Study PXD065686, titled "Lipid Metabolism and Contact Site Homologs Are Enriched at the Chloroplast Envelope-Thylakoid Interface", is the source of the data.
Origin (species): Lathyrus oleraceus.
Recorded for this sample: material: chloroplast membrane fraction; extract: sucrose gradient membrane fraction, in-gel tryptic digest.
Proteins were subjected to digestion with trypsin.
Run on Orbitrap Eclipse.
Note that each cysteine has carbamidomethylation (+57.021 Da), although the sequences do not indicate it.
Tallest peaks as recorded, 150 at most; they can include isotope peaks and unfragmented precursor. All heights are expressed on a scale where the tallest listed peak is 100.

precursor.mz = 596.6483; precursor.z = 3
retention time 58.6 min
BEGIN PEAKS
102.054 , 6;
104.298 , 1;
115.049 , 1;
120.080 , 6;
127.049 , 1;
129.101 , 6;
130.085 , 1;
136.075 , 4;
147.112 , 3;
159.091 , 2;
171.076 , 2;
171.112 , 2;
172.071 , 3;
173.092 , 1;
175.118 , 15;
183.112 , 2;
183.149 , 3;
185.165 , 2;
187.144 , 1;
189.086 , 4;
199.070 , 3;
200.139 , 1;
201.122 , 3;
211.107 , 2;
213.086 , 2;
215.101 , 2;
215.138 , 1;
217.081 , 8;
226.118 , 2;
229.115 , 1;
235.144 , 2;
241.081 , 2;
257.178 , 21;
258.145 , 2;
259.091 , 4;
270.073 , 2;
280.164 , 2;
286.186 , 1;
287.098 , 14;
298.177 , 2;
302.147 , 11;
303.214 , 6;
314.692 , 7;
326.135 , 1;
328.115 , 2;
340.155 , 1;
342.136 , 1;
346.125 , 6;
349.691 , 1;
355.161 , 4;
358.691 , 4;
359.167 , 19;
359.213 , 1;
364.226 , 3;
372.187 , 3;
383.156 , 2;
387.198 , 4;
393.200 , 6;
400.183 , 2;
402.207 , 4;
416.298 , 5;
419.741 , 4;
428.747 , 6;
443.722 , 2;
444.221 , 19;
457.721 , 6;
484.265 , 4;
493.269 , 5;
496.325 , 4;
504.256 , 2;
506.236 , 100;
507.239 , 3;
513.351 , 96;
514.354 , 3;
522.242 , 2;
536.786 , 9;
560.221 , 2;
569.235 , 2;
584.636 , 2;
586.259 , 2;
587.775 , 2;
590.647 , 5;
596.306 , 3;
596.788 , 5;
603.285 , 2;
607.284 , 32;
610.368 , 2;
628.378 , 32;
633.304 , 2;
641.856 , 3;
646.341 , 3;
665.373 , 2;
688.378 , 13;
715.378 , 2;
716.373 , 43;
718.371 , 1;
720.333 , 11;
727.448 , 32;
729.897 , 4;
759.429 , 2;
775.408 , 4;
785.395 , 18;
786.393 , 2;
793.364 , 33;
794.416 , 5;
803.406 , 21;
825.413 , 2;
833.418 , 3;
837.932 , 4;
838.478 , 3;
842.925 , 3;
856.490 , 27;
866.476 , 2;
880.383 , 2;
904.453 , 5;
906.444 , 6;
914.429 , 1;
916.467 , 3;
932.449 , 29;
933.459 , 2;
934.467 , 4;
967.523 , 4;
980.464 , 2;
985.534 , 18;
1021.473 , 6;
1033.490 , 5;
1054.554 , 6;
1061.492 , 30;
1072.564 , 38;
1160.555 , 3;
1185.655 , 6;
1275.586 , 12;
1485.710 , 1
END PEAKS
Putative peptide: RSDFPLSEEVDPIKR (prob. 0.99)
PTMs: none; Chemical formula: C78H126N22O26; Share of listed intensity explained: 75%; Organism: Pisum sativum; Residues whose order the peaks leave open: R1-D3
Peak identities:
102.054 Imm-E
120.080 Imm-F
175.118 y1
183.112 int. LS-H2O
189.086 int. SE-CO
199.070 int. SE-H2O
200.139 y3-NH3²⁺
201.122 int. LS
213.086 int. DP
215.101 int. VD
217.081 int. SE
241.081 int. EE-H2O
257.178 y4²⁺
259.091 int. EE
280.164 int. PLS-H2O
286.186 y2-NH3
298.177 int. PLS
302.147 b5²⁺
303.214 y2
314.692 y5²⁺
328.115 int. SEE-H2O
342.136 b3-NH3
346.125 int. SEE
358.691 b6²⁺
359.167 b3
364.226 y6²⁺
393.200 b7-H2O²⁺
402.207 b7²⁺
416.298 y3
419.741 y7-H2O²⁺
428.747 y7²⁺
457.721 b8-H2O²⁺
484.265 y8-H2O²⁺
493.269 y8²⁺
496.325 y4-NH3
506.236 b4
507.239 b4+i
513.351 y4
514.354 y4+i
522.242 b9-H2O²⁺
536.786 y9²⁺
586.259 b5-NH3
590.647 p-H2O³⁺
603.285 b5
610.368 y5-H2O
628.378 y5
641.856 y11²⁺
688.378 a6
716.373 b6
727.448 y6
775.408 a7
785.395 b7-H2O
786.393 b7-H2O+i
803.406 b7
838.478 y7-H2O
856.490 y7
904.453 a8
914.429 b8-H2O
932.449 b8
933.459 b8+i
967.523 y8-H2O
985.534 y8
1033.490 a9
1054.554 y9-H2O
1061.492 b9
1072.564 y9
1160.555 b10
1185.655 y10
1275.586 b11
1485.710 b13